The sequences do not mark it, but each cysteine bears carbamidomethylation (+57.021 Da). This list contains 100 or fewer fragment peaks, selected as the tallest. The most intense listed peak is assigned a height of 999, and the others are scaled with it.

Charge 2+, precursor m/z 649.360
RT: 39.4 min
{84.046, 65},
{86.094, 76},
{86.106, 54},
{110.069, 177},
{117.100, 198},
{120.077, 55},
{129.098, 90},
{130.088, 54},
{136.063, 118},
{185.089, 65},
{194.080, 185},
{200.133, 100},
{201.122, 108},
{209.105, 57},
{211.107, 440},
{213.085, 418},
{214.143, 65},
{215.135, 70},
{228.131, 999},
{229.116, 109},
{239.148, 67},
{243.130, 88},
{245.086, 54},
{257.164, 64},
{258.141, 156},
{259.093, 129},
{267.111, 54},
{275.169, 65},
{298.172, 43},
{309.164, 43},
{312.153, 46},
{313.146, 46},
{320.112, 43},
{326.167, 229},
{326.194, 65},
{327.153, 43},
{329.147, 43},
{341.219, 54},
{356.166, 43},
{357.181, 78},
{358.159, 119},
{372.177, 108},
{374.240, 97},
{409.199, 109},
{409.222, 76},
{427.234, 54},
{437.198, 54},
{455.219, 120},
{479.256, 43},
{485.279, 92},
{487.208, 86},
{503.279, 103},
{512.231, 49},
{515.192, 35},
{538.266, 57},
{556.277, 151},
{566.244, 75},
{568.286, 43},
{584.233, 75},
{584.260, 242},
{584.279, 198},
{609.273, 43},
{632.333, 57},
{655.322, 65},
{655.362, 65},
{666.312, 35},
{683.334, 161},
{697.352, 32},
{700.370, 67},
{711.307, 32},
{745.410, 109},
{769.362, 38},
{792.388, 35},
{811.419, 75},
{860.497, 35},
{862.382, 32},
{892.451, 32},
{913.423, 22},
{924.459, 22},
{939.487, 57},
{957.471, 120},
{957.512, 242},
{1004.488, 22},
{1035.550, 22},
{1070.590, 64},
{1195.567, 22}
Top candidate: VQIPDLEEVQK (confidence 0.99)
Modified residues: none
Intensity explained: 47%
Cleavages seen: 7 of 10
Measured neutral mass: 1296.705 Da
Annotation: y2 at 275.17, y3 at 374.24, y4 at 503.28, y5 at 632.33, y6 at 745.41, y8 at 957.47, y8^2 at 479.26, y9 at 1070.59, b2 at 228.13, b3 at 341.22, b8 at 924.46, y1-17 at 130.09, y2-18 at 257.16, y2-17 at 258.14, y4-18 at 485.28, y8-18 at 939.49, b2-17 at 211.11, a2 at 200.13, internal IPD at 326.17, internal EVQ at 357.18, internal DLE at 358.16, internal LEE at 372.18, internal PDLE at 455.22, internal DLEE at 487.21, internal PDLEE at 584.26, internal PDLEEV at 683.33, imm. E-18 at 84.05, imm. L/I at 86.09

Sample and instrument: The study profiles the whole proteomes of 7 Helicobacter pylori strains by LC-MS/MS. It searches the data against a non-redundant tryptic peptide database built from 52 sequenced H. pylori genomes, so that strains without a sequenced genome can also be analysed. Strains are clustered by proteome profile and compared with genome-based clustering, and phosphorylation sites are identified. Proteins were proteolysed with trypsin.